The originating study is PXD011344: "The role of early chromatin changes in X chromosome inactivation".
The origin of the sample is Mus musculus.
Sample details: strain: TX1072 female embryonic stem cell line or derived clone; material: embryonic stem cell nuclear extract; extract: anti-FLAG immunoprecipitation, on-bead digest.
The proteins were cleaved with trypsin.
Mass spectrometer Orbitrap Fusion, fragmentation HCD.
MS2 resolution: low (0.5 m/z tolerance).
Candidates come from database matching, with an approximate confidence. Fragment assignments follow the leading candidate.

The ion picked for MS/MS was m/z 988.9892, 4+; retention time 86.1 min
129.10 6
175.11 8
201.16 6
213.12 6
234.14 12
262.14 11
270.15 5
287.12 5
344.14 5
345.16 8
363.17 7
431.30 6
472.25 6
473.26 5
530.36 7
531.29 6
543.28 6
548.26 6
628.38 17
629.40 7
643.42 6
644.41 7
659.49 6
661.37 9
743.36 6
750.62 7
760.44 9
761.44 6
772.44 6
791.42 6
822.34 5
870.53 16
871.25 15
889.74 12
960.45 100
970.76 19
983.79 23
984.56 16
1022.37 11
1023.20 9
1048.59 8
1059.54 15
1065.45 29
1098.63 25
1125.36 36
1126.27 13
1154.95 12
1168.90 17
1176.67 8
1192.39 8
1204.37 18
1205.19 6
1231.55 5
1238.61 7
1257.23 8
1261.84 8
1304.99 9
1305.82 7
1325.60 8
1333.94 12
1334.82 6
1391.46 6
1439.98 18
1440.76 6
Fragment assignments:
y(1)	175.11
a(2)	234.14
b(2)	262.14
b(3)-H2O	345.16
b(3)	363.17
y(3)	431.30
y(4)	530.36
b(5)	548.26
b(6)-H2O	643.42
y(5)	659.49
b(6)	661.37
b(7)-NH3	743.36
b(7)	760.44
b(7) M+1	761.44
y(6)	772.44
y(23)³⁺	870.53
y(24)³⁺	889.74
y(26)³⁺	960.45
y(16)²⁺	970.76
y(28)³⁺	1022.37
y(8)	1048.59
y(29)³⁺	1065.45
y(30)³⁺	1098.63
y(19)²⁺	1125.36
y(32)³⁺	1154.95
y(20)²⁺	1168.90
y(9)	1176.67
y(21)²⁺	1204.37
y(22)²⁺	1261.84
y(23)²⁺	1304.99
y(24)²⁺	1333.94
y(25)²⁺	1391.46
y(26)²⁺	1439.98
Leading candidate: NFTQGLVEDAPDGSDASPLVHQAEVAQQEFLEVKQR
P(correct): 0.99
Calculated mass: 3951.9239 Da; Bonds covered: 23 of 35; Protein's organism: Mus musculus; Residues the ladder does not order: N1-F2, D9-A10, P18-V20, H21-Q27, E29-F30, K34-Q35